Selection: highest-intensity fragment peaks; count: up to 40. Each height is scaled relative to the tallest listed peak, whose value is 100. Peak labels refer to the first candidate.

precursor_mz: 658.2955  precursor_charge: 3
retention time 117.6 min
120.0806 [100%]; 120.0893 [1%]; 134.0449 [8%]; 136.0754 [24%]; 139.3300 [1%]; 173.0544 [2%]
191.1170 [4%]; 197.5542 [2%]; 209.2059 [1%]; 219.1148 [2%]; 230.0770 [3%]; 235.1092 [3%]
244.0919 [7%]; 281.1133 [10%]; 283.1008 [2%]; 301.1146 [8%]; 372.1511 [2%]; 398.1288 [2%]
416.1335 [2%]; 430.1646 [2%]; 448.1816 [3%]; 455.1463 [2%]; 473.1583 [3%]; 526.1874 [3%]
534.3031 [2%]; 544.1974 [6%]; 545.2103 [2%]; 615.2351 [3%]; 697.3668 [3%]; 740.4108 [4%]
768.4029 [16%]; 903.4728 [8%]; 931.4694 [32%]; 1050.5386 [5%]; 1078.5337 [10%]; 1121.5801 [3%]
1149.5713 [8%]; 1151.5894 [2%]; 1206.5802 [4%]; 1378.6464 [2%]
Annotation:
| m/z | ion |
|---|---|
| 134.0449 | y1 |
| 281.1133 | y2 |
| 534.3031 | b4 |
| 697.3668 | b5 |
| 768.4029 | b6 |
| 931.4694 | b7 |
| 1078.5337 | b8 |
| 1149.5713 | b9 |
| 1378.6464 | b12 |
| 740.4108 | a6 |
| 903.4728 | a7 |
| 1050.5386 | a8 |
| 1121.5801 | a9 |
| 173.0544 | GD internal |
| 191.1170 | FA-CO internal |
| 219.1148 | FA internal |
| 230.0770 | GGD internal |
| 235.1092 | YA internal |
| 244.0919 | GDA internal |
| 301.1146 | AGGD internal |
| 120.0806 | Imm-F |
| 136.0754 | Imm-Y |
Candidates, best first: {"YRLTYAYFAGGDAGDAFD": "99%"}
Modified residues: none; Molecular formula: C91H121N21O29; Theoretical neutral mass: 1971.8639 Da; Precursor mass error: +0.4 ppm; Matched intensity: 86%; Bonds covered: 9 of 17; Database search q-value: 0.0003; From protein: Fibrinogen gamma chain (FGG, P02679); Location: 300-317; Protein's organism: Homo sapiens; Peptide ends: one end was not made by the enzyme

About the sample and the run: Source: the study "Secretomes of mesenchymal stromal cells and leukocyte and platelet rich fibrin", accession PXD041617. Sample source (organism): Homo sapiens. Conditions of this sample: material: L-PRF conditioned medium; extract: conditioned medium, 3 kDa ultrafiltration. Protease for the digest: trypsin. Note that the data were acquired on LTQ Orbitrap Elite with HCD fragmentation.